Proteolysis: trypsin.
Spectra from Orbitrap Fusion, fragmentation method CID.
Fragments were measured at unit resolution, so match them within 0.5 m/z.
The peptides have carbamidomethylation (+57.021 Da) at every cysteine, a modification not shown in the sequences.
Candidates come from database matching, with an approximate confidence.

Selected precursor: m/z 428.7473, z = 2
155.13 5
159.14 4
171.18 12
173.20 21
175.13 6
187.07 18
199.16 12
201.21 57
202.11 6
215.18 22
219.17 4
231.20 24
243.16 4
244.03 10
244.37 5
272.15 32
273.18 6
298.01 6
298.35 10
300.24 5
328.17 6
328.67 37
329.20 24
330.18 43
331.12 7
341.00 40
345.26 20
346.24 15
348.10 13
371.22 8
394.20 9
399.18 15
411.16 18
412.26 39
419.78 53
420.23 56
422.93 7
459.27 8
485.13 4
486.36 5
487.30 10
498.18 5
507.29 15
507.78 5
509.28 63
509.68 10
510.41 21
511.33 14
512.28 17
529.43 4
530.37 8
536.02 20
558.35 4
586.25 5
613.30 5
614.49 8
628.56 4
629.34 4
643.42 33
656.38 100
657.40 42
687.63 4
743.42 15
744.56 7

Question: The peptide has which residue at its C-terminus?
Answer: K (lysine).

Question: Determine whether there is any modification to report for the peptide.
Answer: Nope.

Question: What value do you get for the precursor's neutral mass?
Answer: 855.480 Da, which is the difference m/z − 1.00728 multiplied by 2.

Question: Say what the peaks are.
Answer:
* 244.03 = y2
* 412.26 = y4
* 509.28 = y5
* 656.38 = y6
* 328.67 = y6^2
* 743.42 = y7
* 201.21 = b2
* 348.10 = b3
* 613.30 = b6
* 330.18 = b3-18
* 173.20 = a2
* 420.23 = precursor-18^2
* 657.40 = y6+i
* 744.56 = y7+i

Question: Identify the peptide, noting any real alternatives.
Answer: {"LSFPPAPK": 0.95}

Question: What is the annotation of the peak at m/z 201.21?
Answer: The peak at m/z 201.21 belongs to b2, i.e. the first 2 residues (LS), charge 1+.